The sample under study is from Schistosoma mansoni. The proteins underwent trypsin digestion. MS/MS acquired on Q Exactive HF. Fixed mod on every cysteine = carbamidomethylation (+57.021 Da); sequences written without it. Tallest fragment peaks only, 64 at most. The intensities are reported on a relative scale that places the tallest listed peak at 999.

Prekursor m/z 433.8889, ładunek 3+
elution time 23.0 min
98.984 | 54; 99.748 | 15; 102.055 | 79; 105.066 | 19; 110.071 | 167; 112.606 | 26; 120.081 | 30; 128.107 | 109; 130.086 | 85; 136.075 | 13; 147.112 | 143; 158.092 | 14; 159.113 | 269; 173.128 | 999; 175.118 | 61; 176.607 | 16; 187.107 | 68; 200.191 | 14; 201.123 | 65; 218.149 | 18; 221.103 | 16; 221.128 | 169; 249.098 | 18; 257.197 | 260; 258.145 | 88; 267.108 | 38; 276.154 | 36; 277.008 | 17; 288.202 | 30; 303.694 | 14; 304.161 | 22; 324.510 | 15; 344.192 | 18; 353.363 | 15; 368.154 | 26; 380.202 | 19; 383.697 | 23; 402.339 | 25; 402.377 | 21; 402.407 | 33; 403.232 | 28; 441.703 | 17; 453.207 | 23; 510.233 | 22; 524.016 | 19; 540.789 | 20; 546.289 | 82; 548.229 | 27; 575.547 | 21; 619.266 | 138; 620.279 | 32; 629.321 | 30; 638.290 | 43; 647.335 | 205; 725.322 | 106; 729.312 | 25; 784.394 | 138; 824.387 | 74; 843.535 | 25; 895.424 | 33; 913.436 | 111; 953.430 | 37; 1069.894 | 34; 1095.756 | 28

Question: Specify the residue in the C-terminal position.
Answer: The residue is lysine (K).

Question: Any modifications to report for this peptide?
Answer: No modification to report.

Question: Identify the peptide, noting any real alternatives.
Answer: SISVEHTGNVEK
Match probability: 99%

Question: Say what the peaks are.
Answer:
102.06	immonium E
110.07	immonium H
130.09	y1-NH3
147.11	y1
159.11	internal-SV-CO
173.13	a2
187.11	internal-SV
201.12	b2
249.10	internal-EH-H2O
258.15	y2-H2O
267.11	internal-EH
276.15	y2
368.15	internal-EHT
383.70	y7-H2O²⁺
453.21	internal-SVEH
546.29	y5
629.32	y6-H2O
647.34	y6
784.39	y7
895.42	y8-H2O
913.44	y8

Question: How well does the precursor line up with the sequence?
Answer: From the calculated m/z, 433.8895, an error of -1.4 ppm follows.